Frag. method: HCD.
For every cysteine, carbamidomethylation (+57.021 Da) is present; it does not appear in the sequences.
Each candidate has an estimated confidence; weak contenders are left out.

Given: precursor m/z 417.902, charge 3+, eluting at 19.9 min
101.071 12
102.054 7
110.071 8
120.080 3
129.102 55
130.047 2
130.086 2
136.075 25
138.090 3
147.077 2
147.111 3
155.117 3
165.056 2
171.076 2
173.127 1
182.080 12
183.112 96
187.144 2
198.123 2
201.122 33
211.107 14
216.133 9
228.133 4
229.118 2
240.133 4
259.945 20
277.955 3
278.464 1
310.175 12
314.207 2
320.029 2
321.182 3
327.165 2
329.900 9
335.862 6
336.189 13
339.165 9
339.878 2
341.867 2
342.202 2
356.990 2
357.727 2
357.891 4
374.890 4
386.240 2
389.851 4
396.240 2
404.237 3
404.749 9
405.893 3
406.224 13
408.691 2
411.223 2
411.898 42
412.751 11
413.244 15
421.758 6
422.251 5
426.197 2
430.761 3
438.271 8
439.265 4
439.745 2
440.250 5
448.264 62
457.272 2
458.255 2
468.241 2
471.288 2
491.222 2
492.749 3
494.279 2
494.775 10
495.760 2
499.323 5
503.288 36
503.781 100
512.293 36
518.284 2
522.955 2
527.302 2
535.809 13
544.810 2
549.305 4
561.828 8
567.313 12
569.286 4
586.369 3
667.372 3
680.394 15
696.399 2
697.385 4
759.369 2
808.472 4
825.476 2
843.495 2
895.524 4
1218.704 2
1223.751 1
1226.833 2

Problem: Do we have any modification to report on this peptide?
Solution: None to report.

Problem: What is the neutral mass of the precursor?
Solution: 1250.684 Da [(m/z − 1.00728) × 3].

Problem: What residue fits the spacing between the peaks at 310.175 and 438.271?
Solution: It works out to 128.096, which fits lysine (K) (residue mass 128.095).

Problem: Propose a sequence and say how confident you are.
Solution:
  EVQSKIEKKY: 99%

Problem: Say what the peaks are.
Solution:
immonium Q 101.071
a1 102.054
immonium Y 136.075
y2-NH3++ 147.077
y1 182.080
internal SK-H2O 198.123
a2 201.122
b2-H2O 211.107
internal SK 216.133
internal VQ 228.133
b2 229.118
y2 310.175
b3-H2O 339.165
y8+++ 341.867
y8+++ isotope 342.202
y9+++ 374.890
internal EKK 386.240
y6-NH3++ 396.240
y6++ 404.749
parent-H2O+++ 411.898
b4-H2O 426.197
y3 438.271
y7-H2O++ 439.265
y7++ 448.264
internal QSKI 457.272
internal KIEK 499.323
y8-H2O++ 503.288
y8-NH3++ 503.781
y8++ 512.293
b9-NH3++ 527.302
b9++ 535.809
y4-H2O 549.305
y9++ 561.828
y4 567.313
b6-H2O 667.372
y5 680.394
y7 895.524